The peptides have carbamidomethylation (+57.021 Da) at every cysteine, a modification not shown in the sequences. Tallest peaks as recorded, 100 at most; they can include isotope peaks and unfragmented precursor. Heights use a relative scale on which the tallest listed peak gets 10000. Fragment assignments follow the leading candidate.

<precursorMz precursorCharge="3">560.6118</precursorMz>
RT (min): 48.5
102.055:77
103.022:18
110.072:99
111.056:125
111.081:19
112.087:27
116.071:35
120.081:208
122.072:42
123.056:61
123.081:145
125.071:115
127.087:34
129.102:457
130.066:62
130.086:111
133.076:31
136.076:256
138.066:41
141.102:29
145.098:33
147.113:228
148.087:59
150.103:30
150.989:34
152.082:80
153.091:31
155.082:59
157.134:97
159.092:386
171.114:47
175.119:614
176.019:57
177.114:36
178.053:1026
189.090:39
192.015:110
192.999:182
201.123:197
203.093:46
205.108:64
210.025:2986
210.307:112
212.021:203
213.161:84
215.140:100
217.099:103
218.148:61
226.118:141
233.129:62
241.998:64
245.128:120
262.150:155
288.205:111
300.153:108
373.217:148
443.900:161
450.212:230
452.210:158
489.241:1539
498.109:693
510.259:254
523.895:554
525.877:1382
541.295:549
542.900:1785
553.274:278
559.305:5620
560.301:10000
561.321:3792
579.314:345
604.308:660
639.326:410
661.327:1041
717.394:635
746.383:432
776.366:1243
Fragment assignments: y4+ = 489.241, y7+ = 776.366, y6+ = 661.327, b5+ = 604.308, b6+ = 717.394, y1+ = 175.119, imm(W) = 159.092, y4++ = 245.128, imm(E) = 102.055, imm(R-NH3) = 112.087
Call: KVTM[+15.9949]QIWDTAGQER as its M+1 isotope, probability 55%
Precursor neutral mass: 1678.814 Da (M+1 peak)

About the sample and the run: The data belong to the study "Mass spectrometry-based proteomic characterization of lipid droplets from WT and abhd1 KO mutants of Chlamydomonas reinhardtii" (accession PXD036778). Sample source (organism): Chlamydomonas reinhardtii. Recorded for this sample: material: isolated lipid droplets; treatment: nitrogen starvation; genotype: abhd1-2 knockout. The sample was digested using trypsin. The peptides were measured on Q Exactive HF.